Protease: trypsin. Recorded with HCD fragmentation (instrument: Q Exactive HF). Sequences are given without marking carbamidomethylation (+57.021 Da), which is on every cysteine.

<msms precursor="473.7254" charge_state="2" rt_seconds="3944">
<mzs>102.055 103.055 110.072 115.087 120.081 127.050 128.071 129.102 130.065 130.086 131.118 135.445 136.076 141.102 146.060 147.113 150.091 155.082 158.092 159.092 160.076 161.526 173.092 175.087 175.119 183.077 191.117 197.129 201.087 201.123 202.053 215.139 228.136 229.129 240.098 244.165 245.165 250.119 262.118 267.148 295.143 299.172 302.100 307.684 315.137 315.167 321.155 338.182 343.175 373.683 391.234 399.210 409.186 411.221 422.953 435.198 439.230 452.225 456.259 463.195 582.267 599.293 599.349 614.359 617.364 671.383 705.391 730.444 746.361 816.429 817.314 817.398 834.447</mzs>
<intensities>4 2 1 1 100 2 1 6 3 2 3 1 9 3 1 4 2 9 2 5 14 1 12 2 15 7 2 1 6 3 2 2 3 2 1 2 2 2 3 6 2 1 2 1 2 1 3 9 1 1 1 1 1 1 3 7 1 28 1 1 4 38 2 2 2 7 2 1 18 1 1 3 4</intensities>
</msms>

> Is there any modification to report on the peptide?
No, none to report.

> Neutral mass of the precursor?
Neutral mass = 2 × (m/z − 1.00728) = 945.436 Da.

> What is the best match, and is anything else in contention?
#1 EAFFNYR (confident)

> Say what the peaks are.
a1 (102.06), imm(F) (120.08), imm(Y) (136.08), y1-NH3 (158.09), a2 (173.09), y1 (175.12), b2-H2O (183.08), b2 (201.09), FN internal (262.12), FF-CO internal (267.15), FF internal (295.14), y2-NH3 (321.16), y2 (338.18), y5++ (373.68), FFN internal (409.19), y3-NH3 (435.20), y3 (452.23), y4-NH3 (582.27), y4 (599.29), y5 (746.36), y6 (817.40)

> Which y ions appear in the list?
y1, y2, y3, y4, y5 and y6.